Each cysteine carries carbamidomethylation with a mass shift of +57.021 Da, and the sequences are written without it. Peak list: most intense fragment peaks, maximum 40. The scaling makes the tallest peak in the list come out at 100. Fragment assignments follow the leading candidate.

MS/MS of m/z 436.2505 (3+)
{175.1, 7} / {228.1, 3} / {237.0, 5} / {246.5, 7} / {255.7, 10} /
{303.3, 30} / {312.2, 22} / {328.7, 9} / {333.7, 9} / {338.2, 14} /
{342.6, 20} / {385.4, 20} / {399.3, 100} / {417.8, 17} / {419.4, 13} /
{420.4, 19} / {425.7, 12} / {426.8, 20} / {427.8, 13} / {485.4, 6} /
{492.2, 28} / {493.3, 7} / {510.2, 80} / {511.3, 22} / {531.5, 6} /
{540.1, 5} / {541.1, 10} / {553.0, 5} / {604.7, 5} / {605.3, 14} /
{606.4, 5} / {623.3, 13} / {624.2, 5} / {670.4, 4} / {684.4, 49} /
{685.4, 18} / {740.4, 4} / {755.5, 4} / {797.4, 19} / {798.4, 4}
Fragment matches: 175.1 y1 +R | 338.2 y2 +Y | 510.2 y4 +AT | 255.7 y4^2 | 623.3 y5 +I | 312.2 y5^2 | 419.4 y7^2 +AE(me) | 228.1 b2 +VK | 684.4 b6 | 342.6 b6^2 | 797.4 b7 +I | 399.3 b7^2 | 485.4 b9^2 +AT | 492.2 y4-H2O | 605.3 y5-H2O | 303.3 y5-H2O^2 | 333.7 b6-H2O^2 | 425.7 b8-H2O^2 | 511.3 y4+i | 606.4 y5-H2O+i | 624.2 y5+i | 685.4 b6+i | 798.4 b7+i
Top candidate: VKLEAE(me)IATYR
Estimated probability: 0.80
Alternative assignments: VKLE(me)AEIATYR - 0.10
The fragments leave the site open.
Protein match: Keratin, type I cytoskeletal 18 (KRT18, P05783); Protein's organism: Homo sapiens

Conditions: Organism of origin: Homo sapiens. Sample conditions: strain: MCF-7; material: cells; extract: immunoprecipitate, in-gel trypsin digest. Enzyme used for proteolysis: trypsin. Low-resolution MS/MS; allow 0.5 m/z on fragment masses.